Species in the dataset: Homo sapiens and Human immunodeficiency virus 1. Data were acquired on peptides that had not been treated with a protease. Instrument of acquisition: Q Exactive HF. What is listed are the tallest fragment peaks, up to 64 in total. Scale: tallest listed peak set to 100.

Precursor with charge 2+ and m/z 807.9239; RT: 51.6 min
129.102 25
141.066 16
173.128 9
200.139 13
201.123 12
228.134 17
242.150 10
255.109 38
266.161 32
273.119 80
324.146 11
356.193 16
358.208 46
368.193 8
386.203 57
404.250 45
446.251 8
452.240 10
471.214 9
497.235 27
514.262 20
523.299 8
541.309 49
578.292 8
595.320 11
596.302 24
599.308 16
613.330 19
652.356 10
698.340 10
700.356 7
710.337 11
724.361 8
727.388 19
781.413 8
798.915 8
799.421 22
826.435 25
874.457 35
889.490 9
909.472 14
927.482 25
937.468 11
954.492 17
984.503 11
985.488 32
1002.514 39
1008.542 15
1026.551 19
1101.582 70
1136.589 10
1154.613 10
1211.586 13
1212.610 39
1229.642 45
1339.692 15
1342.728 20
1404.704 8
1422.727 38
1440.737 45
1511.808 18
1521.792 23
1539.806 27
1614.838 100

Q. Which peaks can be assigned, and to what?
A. 404.250: y4, 541.309: y5 +H, 727.388: y6 +W, 874.457: y7 +F, 1002.514: y8 +Q, 1101.582: y9 +V, 1229.642: y10 +Q, 1342.728: y11 +L, 273.119: b3 +GTN, 386.203: b4 +L, 514.262: b5 +Q, 613.330: b6 +V, 1211.586: b10, 1339.692: b11 +K, 1440.737: b12 +T, 1539.806: b13 +V, 523.299: y5-H2O, 984.503: y8-H2O, 985.488: y8-NH3, 1212.610: y10-NH3, 141.066: b2-H2O, 255.109: b3-H2O, 368.193: b4-H2O, 497.235: b5-NH3, 595.320: b6-H2O, 596.302: b6-NH3, 724.361: b7-NH3, 1422.727: b12-H2O, 1521.792: b13-H2O, 358.208: a4, 1511.808: a13, 798.915: precursor-H2O++, 1614.838: precursor, 173.128: TV-CO internal, 200.139: NL-CO internal, 201.123: TV internal, 228.134: NL internal, 242.150: LQ internal, 266.161: HK internal, 324.146: WH internal, 356.193: NLQ internal, 452.240: WHK internal, 471.214: FWH internal, 599.308: FWHK internal

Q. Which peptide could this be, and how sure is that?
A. GTNLQVQFWHKTVG
Match confidence: 0.99

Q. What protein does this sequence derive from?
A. Deoxyribonuclease-2-alpha (DNASE2, O00115, Homo sapiens), residues 248 to 261.

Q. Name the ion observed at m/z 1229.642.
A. The ion y10 accounts for m/z 1229.642: the last 10 residues (QVQFWHKTVG), charge 1+.

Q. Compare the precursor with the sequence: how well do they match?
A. The computed m/z is 807.9230; the error is therefore +1.1 ppm.

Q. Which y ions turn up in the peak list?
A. y4, y5, y6, y7, y8, y9, y10 and y11.